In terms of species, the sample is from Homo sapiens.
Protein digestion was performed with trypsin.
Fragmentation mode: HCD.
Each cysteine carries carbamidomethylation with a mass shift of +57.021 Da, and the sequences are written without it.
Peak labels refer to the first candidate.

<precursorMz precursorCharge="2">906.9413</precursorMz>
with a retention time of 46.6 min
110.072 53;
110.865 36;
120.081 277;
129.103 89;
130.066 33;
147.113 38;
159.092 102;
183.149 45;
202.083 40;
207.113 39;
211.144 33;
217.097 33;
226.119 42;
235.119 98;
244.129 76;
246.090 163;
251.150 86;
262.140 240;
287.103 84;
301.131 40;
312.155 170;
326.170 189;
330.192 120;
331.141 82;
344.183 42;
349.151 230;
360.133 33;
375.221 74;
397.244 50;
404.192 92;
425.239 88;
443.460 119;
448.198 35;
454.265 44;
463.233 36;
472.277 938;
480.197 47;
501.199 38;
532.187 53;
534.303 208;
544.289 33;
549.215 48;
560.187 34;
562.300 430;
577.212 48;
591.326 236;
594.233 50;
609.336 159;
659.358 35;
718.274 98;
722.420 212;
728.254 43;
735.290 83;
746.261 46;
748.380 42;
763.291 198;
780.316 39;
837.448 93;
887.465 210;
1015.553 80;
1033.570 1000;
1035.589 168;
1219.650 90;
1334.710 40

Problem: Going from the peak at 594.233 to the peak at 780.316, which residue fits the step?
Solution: Taking the difference yields 186.083, in agreement with tryptophan (W), residue mass 186.079.

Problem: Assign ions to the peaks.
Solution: imm(H) = 110.072, imm(F) = 120.081, y1-H2O = 129.103, y1 = 147.113, imm(W) = 159.092, int(PL-CO) = 183.149, int(SN) = 202.083, a2 = 207.113, int(PL) = 211.144, b2-H2O = 217.097, int(HP) = 235.119, y2-H2O = 244.129, int(NM) = 246.090, int(IH) = 251.150, y2 = 262.140, int(NW) = 301.131, int(PVD) = 312.155, int(PLN(deam)) = 326.170, b3-H2O = 331.141, b3 = 349.151, int(NMN) = 360.133, y3 = 375.221, int(PVDI) = 425.239, y4-H2O = 454.265, int(DIHP) = 463.233, y4 = 472.277, b4 = 480.197, int(PVDIH) = 562.300, b5-NH3 = 577.212, b5 = 594.233, y5 = 609.336, y6 = 722.420, b6-NH3 = 763.291, b6 = 780.316, y7 = 837.448, y9-H2O = 1015.553, y9 = 1033.570, y10 = 1219.650

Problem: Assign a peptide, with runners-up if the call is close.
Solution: FSNMNWPVDIHPLN(deam)K
Reliability: almost certain

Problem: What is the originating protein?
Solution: Carbohydrate sulfotransferase 9 (CHST9, Q7L1S5), residues 146 to 160.

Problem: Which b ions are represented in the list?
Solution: b3, b4, b5 and b6.